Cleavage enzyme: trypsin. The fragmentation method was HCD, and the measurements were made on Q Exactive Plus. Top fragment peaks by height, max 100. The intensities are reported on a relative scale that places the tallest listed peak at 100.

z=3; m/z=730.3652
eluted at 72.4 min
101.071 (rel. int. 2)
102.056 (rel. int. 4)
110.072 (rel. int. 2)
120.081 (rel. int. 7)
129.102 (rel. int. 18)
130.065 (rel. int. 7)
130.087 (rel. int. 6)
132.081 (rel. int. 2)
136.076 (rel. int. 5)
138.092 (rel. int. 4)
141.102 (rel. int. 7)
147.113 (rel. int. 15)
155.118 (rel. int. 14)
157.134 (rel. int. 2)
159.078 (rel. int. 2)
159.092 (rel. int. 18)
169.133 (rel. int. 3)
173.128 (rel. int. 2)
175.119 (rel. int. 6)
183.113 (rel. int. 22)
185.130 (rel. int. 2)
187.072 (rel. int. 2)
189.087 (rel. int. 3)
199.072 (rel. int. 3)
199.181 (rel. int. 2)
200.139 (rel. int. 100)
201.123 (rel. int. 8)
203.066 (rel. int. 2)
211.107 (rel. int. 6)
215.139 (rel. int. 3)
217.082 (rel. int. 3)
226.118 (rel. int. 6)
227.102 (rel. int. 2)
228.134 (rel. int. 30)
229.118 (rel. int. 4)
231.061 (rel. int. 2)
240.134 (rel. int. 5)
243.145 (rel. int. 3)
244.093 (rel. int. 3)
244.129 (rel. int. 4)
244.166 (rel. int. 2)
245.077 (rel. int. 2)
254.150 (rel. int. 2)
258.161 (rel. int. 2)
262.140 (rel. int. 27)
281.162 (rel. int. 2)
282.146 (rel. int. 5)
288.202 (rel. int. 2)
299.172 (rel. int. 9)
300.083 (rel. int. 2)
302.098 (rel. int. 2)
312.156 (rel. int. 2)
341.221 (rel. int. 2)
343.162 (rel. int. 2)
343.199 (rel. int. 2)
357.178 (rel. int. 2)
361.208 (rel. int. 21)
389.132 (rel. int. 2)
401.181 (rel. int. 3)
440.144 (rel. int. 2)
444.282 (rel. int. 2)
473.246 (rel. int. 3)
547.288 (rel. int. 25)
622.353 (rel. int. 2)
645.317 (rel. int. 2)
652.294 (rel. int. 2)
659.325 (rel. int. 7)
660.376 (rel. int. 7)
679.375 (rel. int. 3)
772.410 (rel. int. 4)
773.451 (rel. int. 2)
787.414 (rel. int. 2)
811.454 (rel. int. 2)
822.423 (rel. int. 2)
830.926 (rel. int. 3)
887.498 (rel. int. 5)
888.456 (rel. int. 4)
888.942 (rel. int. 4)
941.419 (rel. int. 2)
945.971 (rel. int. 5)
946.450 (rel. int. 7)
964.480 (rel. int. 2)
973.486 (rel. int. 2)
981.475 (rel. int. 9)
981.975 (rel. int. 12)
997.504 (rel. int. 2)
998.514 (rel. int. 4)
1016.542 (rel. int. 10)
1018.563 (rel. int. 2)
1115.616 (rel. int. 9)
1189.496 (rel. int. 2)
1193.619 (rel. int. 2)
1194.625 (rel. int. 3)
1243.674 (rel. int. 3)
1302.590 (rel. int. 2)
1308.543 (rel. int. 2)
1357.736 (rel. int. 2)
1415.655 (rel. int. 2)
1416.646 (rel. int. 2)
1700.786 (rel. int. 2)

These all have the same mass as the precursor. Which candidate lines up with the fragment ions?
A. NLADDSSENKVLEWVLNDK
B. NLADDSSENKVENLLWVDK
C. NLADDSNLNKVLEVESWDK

NLADDSSENKVENLLWVDK, choice B.

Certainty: confident, 99%
Peak identities: 102.056 [Imm-E], 129.102 [y1-H2O], 130.087 [y1-NH3], 147.113 [y1], 157.134 [int. LA-CO], 159.078 [int. AD-CO], 159.092 [Imm-W], 185.130 [int. LA], 187.072 [int. AD], 189.087 [int. SE-CO], 199.072 [int. SE-H2O], 200.139 [a2], 201.123 [int. VE-CO], 203.066 [int. DS], 211.107 [b2-NH3], 217.082 [int. SE], 228.134 [b2], 229.118 [int. VE], 231.061 [int. DD], 243.145 [int. NK], 244.093 [int. EN], 244.129 [y2-H2O], 262.140 [y2], 281.162 [b3-H2O], 282.146 [b3-NH3], 299.172 [b3], 302.098 [int. ADD], 341.221 [int. NLL], 343.162 [int. VEN], 343.199 [y3-H2O], 357.178 [int. ENL], 361.208 [y3], 389.132 [int. ADDS], 401.181 [int. WVD], 547.288 [y4], 622.353 [y10++], 660.376 [y5], 679.375 [y11++], 773.451 [y6], 787.414 [y13++], 822.423 [y14-NH3++], 830.926 [y14++], 887.498 [y7], 888.456 [y15++], 945.971 [y16++], 964.480 [b17++], 981.475 [y17++], 981.975 [y17++ 13C], 998.514 [y8-H2O], 1016.542 [y8], 1115.616 [y9], 1302.590 [b12], 1357.736 [y11], 1416.646 [b13]